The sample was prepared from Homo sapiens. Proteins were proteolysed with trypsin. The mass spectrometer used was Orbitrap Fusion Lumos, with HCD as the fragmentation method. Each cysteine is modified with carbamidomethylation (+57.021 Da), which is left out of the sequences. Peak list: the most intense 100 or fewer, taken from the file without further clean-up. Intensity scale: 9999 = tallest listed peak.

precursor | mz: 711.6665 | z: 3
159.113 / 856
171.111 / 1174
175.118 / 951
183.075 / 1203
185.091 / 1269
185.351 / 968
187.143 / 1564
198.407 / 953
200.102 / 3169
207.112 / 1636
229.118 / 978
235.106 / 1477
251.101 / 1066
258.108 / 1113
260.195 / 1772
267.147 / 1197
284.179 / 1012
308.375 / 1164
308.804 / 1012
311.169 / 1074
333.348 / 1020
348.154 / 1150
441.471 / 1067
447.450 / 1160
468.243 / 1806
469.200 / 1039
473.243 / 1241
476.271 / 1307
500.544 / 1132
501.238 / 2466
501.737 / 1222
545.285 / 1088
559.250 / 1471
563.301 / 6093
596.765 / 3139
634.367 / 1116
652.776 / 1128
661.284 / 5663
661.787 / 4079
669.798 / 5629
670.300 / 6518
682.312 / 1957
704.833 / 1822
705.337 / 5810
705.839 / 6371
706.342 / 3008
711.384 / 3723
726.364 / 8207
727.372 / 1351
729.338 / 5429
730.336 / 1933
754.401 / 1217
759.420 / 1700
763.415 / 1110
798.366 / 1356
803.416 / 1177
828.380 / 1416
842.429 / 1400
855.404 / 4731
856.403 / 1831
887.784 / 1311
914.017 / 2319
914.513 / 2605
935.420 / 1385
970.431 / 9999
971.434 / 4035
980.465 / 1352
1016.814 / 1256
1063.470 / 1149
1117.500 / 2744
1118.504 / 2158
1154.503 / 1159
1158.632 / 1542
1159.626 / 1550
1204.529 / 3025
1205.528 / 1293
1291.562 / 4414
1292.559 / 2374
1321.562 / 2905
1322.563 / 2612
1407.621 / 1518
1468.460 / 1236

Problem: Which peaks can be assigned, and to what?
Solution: 260.195 (y2), 476.271 (y4), 563.301 (y5), 726.364 (y6), 855.404 (y7), 970.431 (y8), 1117.500 (y9), 559.250 (y9²⁺), 1204.529 (y10), 1291.562 (y11), 171.111 (b2), 729.338 (b7), 842.429 (b8), 1407.621 (b13), 545.285 (y5-H2O), 468.243 (b5-H2O), 727.372 (y6 M+1), 730.336 (b7 M+1), 856.403 (y7 M+1), 971.434 (y8 M+1), 1118.504 (y9 M+1), 1205.528 (y10 M+1), 1292.559 (y11 M+1)

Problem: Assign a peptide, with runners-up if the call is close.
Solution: LGESVQDLSSFDEYSSELK
ID confidence: 99%
Alternative assignments: none in contention

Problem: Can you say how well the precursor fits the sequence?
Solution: Since the calculated m/z is 711.6672, the error works out to -1.0 ppm.